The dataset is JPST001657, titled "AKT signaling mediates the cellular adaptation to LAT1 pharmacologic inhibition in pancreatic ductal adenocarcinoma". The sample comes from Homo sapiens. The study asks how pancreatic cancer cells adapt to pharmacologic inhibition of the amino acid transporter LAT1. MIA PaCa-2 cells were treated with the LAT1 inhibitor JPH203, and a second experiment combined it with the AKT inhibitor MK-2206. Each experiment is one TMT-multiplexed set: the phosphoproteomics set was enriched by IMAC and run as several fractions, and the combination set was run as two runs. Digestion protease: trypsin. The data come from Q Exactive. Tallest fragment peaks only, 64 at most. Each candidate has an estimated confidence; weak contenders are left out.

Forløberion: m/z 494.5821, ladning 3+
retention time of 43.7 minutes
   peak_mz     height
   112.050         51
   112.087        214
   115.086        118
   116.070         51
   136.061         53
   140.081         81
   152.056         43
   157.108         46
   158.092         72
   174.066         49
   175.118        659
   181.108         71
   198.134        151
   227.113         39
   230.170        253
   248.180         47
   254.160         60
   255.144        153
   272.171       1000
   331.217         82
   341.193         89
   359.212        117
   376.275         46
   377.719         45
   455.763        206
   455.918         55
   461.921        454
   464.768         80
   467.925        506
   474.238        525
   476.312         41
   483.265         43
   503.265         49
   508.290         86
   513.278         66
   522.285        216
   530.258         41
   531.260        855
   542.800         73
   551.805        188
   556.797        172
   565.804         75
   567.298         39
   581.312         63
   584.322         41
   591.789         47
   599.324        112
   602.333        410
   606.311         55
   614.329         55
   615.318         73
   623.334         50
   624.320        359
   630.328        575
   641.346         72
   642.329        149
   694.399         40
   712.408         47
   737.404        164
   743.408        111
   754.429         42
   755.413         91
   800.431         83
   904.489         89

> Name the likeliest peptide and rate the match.
[TMT6plex]-EDGVLGSRS[Phospho]PR - 99%

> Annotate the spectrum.
112.087: immonium R-NH3
157.108: y1-H2O
158.092: y1-NH3
175.118: y1
230.170: intact tag
254.160: y2-H2O
255.144: y2-NH3
272.171: y2
331.217: a1
341.193: y3-H3PO4
359.212: b1
377.719: y7-H3PO4 2+
455.763: y9-H3PO4 2+
461.921: prec-H3PO4 3+
474.238: b2
503.265: a3
513.278: b8-H2O 2+
522.285: b8 2+
531.260: b3
556.797: b9-H3PO4 2+
584.322: y5-H3PO4
602.333: a4
630.328: b4
641.346: y6-H3PO4
743.408: b5
754.429: y7-H3PO4
800.431: b6

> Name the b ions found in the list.
b1, b2, b3, b4, b5, b6 and b8.

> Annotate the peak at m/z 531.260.
The ion observed at m/z 531.260 is b3. It represents the first 3 residues (EDG), charge 1+.

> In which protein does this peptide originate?
Protein FAM193A (FAM193A, P78312), residues 375 to 385.

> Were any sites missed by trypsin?
1 skipped, after R8.